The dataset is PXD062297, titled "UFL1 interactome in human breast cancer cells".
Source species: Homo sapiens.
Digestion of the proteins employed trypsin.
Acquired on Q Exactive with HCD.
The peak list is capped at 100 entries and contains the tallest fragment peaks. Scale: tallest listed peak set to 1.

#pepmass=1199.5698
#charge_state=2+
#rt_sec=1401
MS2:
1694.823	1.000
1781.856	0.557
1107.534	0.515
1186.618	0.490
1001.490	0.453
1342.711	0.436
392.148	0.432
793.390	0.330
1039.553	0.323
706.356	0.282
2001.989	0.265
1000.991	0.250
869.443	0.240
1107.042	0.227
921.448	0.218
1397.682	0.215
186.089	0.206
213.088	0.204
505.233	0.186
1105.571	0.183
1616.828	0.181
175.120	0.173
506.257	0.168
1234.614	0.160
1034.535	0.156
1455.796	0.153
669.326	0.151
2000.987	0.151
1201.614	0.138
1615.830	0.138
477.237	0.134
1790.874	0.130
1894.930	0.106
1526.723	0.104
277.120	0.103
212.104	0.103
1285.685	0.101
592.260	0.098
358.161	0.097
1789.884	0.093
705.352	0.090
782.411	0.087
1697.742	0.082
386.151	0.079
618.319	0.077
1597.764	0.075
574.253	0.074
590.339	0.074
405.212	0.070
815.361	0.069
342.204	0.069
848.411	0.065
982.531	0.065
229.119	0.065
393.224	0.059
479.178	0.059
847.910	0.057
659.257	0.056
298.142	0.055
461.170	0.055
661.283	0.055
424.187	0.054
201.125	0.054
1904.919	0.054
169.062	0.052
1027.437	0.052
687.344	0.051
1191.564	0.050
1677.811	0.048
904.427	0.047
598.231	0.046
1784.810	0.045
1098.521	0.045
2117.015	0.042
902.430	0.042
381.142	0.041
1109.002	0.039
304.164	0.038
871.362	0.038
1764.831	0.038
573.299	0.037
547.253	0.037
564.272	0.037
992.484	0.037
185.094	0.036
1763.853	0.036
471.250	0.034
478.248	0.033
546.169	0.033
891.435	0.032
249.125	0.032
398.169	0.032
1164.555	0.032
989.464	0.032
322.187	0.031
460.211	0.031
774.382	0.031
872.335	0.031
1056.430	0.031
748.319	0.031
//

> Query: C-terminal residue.
R, arginine.

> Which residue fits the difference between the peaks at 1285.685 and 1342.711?
The difference is 57.026, which corresponds to glycine (G), residue mass 57.021.

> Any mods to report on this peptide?
Yes. Mods: propionamide on C7 and carbamidomethylation on C8.

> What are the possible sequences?
ANPDPNC[+71.0371]C[+57.0215]LGVFGLSLYTTER (high)

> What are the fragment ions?
- 175.120: y1
- 304.164: y2
- 405.212: y3
- 506.257: y4
- 669.326: y5
- 782.411: y6
- 869.443: y7
- 982.531: y8
- 1039.553: y9
- 1186.618: y10
- 1285.685: y11
- 1342.711: y12
- 1455.796: y13
- 1615.830: y14
- 1789.884: y15
- 2000.987: y17
- 1000.991: y17++
- 1107.042: y19++
- 186.089: b2
- 398.169: b4
- 1056.430: b9
- 992.484: y17-NH3++
- 1098.521: y19-NH3++
- 169.062: b2-NH3
- 381.142: b4-NH3
- 386.151: internal PNC[+71.0371]
- 424.187: internal NPDP
- 598.231: internal PDPNC[+71.0371]
- 1001.490: y17++ M+1
- 1107.534: y19++ M+1
- 1616.828: y14 M+1
- 1790.874: y15 M+1
- 2001.989: y17 M+1

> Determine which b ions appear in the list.
b2, b4 and b9.

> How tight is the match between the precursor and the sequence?
Using the theoretical m/z of 1199.5619, one obtains an error of +6.6 ppm.